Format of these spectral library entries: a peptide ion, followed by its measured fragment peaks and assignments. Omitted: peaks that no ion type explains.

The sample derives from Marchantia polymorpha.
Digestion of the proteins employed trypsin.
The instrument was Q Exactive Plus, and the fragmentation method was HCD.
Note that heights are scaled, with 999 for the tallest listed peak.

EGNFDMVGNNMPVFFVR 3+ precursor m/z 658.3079
<peaks>
1180.595: 26 (y10)
1163.565: 17 (y10-NH3)
1078.433: 41 (b10)
1061.406: 34 (b10-NH3)
1009.523: 25 (y8)
895.487: 52 (y7)
793.319: 34 (b7)
776.294: 36 (b7-NH3)
775.311: 20 (b7-H2O)
764.445: 999 (y6)
747.422: 25 (y6-NH3)
694.246: 36 (b6)
677.228: 26 (b6-NH3)
676.240: 38 (b6-H2O)
667.393: 96 (y5)
568.324: 177 (y4)
563.207: 25 (b5)
545.197: 103 (b5-H2O)
491.263: 26 (internal-PVFF)
430.172: 34 (b4-H2O)
421.255: 50 (y3)
417.152: 24 (internal-GNNM)
402.177: 40 (internal-MVGN)
382.726: 108 (y6++)
344.197: 32 (internal-PVF)
301.114: 34 (b3)
286.114: 50 (internal-GNN)
283.104: 96 (b3-H2O)
274.187: 30 (y2)
247.075: 18 (internal-DM)
229.094: 18 (internal-NN)
197.128: 56 (internal-PV)
187.072: 19 (b2)
175.119: 80 (y1)
172.071: 41 (internal-GN)
169.133: 80 (internal-PV-CO)
169.061: 20 (b2-H2O)
120.081: 78 (imm. F)
104.053: 217 (imm. M)
102.055: 20 (a1)
</peaks>
Match confidence: 0.99